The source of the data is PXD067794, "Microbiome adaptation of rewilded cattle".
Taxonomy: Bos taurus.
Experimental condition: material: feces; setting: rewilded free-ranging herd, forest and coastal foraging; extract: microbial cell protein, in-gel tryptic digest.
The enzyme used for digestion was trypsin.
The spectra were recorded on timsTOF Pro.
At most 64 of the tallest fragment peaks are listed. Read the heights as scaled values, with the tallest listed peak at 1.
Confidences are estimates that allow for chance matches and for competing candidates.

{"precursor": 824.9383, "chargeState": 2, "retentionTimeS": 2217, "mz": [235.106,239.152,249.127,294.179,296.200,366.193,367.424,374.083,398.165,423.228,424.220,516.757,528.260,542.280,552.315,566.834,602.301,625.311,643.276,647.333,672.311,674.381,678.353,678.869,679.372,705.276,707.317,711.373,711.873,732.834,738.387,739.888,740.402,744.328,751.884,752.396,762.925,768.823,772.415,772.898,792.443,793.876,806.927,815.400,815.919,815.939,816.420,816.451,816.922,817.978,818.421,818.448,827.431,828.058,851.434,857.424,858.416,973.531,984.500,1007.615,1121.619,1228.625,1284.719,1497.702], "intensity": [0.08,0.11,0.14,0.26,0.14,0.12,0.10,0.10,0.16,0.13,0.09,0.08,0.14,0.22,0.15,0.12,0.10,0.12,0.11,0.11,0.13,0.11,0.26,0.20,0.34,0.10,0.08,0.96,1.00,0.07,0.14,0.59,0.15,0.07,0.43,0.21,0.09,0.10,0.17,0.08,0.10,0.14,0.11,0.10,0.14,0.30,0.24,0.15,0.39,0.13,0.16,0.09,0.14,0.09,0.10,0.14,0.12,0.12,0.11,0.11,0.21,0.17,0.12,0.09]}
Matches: {"(cam)-LGHYDTLIQKEFK": "favoured, 80%", "something unlisted": "outside chance, 20%"}
Peak annotations: 294.179 is y2, 423.228 is y3, 679.372 is y5, 1121.619 is y9, 711.373 is y11 2+, 739.888 is y12 2+, 528.260 is b4, 643.276 is b5, 744.328 is b6, 857.424 is b7, 678.353 is b11 2+, 751.884 is b12 2+, 552.315 is y9-H2O 2+, 815.939 is prec-H2O 2+, 816.420 is prec-NH3 2+, 711.873 is y11 2+ M+1, 816.922 is prec-NH3 2+ M+1